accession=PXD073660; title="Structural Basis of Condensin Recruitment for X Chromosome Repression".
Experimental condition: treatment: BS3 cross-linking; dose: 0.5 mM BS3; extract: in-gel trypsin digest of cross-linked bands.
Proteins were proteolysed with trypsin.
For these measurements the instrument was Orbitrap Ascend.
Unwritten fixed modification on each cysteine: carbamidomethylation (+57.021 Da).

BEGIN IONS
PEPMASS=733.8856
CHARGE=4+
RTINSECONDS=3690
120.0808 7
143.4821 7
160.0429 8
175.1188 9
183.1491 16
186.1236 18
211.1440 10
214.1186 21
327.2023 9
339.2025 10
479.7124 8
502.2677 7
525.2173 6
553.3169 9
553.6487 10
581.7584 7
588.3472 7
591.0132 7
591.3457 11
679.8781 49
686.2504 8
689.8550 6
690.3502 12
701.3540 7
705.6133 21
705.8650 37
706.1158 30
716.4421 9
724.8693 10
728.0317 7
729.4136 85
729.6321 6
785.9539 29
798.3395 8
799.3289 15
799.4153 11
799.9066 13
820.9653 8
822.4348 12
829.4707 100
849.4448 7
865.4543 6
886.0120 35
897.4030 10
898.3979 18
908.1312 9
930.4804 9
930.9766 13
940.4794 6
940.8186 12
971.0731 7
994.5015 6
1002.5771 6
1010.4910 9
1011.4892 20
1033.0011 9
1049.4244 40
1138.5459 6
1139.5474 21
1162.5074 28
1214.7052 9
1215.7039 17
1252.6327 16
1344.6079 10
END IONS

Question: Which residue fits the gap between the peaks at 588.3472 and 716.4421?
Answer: Here the gap is 128.0949, a match for lysine (K) with its residue mass of 128.0950.

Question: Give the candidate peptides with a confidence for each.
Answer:
- IPEEFESCGLLSIVGSRLNDKSVQVR, 99%

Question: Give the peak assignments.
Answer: 120.0808 F immonium, 175.1188 y1, 183.1491 a2, 211.1440 b2, 327.2023 internal-VQV, 553.3169 y15+++, 553.6487 y15+++ 13C, 588.3472 y5, 591.0132 y16+++, 591.3457 y16+++ 13C, 679.8781 y12++, 705.6133 y25++++, 705.8650 y25++++ 13C, 706.1158 y25++++ 13C2, 716.4421 y6, 729.4136 y13++, 729.6321 precursor-NH3++++, 785.9539 y14++, 829.4707 y15++, 886.0120 y16++, 908.1312 y24+++, 940.4794 y25+++, 940.8186 y25+++ 13C, 971.0731 y18++, 1049.4244 b9, 1162.5074 b10, 1214.7052 y10, 1344.6079 b12-H2O